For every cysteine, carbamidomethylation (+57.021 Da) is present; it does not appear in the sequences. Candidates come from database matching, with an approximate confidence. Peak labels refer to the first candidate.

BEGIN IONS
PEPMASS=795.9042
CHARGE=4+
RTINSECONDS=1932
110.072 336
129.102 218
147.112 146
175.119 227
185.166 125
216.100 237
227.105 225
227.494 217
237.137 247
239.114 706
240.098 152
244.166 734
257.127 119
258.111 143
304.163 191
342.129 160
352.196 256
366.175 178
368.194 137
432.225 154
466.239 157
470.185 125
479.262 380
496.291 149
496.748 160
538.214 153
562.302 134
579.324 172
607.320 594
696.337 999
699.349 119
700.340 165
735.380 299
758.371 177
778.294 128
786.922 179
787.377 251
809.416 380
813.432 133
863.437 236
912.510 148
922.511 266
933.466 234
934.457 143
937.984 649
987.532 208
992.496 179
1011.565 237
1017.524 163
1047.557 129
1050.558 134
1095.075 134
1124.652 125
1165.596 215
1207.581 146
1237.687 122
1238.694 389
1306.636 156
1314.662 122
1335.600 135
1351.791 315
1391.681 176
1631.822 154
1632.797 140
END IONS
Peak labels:
m/z 110.072: H immonium
m/z 129.102: y1-H2O
m/z 147.112: y1
m/z 237.137: b2
m/z 244.166: y2
m/z 304.163: b5^2
m/z 366.175: b3
m/z 368.194: b6^2
m/z 432.225: b7^2
m/z 479.262: b4
m/z 496.748: b8^2
m/z 562.302: internal-PEVHV
m/z 579.324: a5
m/z 607.320: b5
m/z 735.380: b6
m/z 758.371: b13-NH3^2
m/z 863.437: b7
m/z 934.457: b16^2
m/z 937.984: y16^2
m/z 987.532: y17^2
m/z 992.496: b8
m/z 1095.075: y19^2
m/z 1207.581: b10
m/z 1306.636: b11
m/z 1631.822: b14
Assignment: HVELQQQESQVPEVHVELQQQESQVPK [0.99]
Mods: none
Calculated monoisotopic mass: 3179.5847 Da
Mass error: +0.9 ppm
Intensity explained: 42%
Bond coverage: 13 of 26
Stretches of unproven order: H1-V2, S9-Q10, P12-V14, H15-V16, E17-V25

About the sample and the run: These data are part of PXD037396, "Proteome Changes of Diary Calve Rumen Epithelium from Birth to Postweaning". Sampled organism(s): Bos taurus. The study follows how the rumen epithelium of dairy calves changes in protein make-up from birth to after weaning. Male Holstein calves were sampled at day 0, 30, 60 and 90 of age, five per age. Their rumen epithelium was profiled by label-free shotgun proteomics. Conditions of this sample: strain: Holstein; material: rumen epithelium. Protein digestion was performed with trypsin. Fragmentation: HCD; instrument: Q Exactive HF.